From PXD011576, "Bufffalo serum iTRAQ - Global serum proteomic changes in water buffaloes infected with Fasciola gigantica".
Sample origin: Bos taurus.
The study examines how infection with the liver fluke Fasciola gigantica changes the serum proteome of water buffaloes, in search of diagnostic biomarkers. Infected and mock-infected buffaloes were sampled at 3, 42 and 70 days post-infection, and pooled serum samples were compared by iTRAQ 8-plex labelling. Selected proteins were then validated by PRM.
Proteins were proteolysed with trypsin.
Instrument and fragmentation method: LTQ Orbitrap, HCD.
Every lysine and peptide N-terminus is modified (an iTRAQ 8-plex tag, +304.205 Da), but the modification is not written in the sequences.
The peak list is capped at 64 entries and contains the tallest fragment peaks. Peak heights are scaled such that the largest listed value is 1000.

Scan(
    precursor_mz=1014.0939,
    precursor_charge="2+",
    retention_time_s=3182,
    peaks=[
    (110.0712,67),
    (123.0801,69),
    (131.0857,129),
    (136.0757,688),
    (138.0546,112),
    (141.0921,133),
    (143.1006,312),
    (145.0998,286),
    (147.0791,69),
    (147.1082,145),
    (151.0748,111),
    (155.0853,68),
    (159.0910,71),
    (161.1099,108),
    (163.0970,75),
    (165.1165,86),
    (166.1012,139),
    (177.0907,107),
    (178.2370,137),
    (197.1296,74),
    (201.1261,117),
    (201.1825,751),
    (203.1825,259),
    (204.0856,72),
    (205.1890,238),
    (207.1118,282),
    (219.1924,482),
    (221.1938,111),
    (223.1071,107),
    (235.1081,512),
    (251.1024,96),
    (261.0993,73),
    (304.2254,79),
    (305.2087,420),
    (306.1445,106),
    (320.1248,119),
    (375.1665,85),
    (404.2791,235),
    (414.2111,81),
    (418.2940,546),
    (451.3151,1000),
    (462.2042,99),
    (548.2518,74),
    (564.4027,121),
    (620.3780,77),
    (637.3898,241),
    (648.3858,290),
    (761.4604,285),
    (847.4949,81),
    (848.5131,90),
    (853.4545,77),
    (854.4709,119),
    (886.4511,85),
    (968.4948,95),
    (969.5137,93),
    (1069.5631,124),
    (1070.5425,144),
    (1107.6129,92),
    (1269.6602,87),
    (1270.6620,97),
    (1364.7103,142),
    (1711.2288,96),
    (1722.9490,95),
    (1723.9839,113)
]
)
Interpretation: ITELSTSAQEVIK [almost certain]
PTMs: only the fixed ones
Calculated monoisotopic mass: 2026.1771 Da
Share of listed intensity explained: 26%
Cleavages seen: 8 of 12
Source protein: Apolipoprotein B (APOB, E1BNR0)
Taxon: Bos taurus
Precursor neutral mass: 2026.173 Da
Ions assigned:
305.2087  intact tag
418.2940  b1
451.3151  y1
564.4027  y2
620.3780  a3
648.3858  b3
761.4604  b4
848.5131  b5
1107.6129  b8
1364.7103  b10